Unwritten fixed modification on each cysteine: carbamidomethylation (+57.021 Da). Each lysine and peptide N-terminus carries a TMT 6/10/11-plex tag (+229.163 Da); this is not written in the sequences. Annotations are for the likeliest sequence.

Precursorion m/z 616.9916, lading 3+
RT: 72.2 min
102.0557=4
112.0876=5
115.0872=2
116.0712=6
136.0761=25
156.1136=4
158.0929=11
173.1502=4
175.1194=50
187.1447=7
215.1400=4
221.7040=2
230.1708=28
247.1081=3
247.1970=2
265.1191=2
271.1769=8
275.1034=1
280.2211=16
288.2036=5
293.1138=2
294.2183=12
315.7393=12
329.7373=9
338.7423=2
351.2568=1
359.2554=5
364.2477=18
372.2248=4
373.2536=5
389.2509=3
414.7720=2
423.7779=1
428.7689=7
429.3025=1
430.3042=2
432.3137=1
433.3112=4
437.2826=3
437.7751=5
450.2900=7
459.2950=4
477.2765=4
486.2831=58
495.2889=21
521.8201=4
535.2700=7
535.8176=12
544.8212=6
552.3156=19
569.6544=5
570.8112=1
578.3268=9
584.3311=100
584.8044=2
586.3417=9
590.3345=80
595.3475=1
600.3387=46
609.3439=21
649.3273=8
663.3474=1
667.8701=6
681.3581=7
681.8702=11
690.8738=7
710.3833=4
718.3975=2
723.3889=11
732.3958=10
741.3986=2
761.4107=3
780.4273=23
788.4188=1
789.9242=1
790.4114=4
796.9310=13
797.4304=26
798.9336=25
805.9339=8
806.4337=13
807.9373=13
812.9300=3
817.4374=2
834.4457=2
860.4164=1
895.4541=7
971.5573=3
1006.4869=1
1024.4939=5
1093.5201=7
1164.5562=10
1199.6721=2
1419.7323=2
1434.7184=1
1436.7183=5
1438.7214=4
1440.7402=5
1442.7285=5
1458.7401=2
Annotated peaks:
y1 175.1194
y2 288.2036
y3 389.2509
y4 552.3156
y5 681.3581
y6 780.4273
y7 895.4541
y8 1024.4939
b1 2+ 294.2183
b2 2+ 329.7373
b5 2+ 535.2700
b6 2+ 584.8044
b7 2+ 649.3273
y1-NH3 158.0929
y2-NH3 271.1769
y3-NH3 372.2248
y5-H2O 663.3474
y8-H2O 1006.4869
y9-H3PO4 1093.5201
y10-H3PO4 1164.5562
b3-H3PO4 2+ 364.2477
b4-H3PO4 2+ 428.7689
b5-H3PO4 971.5573
b5-H3PO4 2+ 486.2831
b6-H3PO4 2+ 535.8176
b7-H3PO4 1199.6721
b7-H3PO4 2+ 600.3387
b8-H3PO4 2+ 681.8702
b9-H3PO4 2+ 732.3958
parent-H3PO4 3+ 584.3311
int. TL-CO 187.1447
int. TL 215.1400
int. YT-H2O 247.1081
int. YT 265.1191
int. EY-H2O 275.1034
int. EY 293.1138
E immonium 102.0557
R-NH3 immonium 112.0876
Y immonium 136.0761
tag ion 230.1708
Best candidate: KAS(ph)EDVEYTLR - 0.99
Molecular formula: C72[13C]8H132N17[15N]2O28P | Error: +5.1 ppm | Explained intensity: 57% | Backbone bonds with an ion: 10 of 10 | Source protein: Proton myo-inositol cotransporter (Slc2a13, Q3UHK1) | Location: 4-14 | Organism: Mus musculus | Precursor neutral mass: 1847.953 Da | Residues the ladder does not order: none

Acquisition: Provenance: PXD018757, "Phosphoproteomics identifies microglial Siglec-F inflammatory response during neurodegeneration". The specimen is from Mus musculus. Sample details: method: TMT labelled, phosphopeptide enrichment, LC-MS/MS. Enzyme: trypsin. Fragmented by HCD.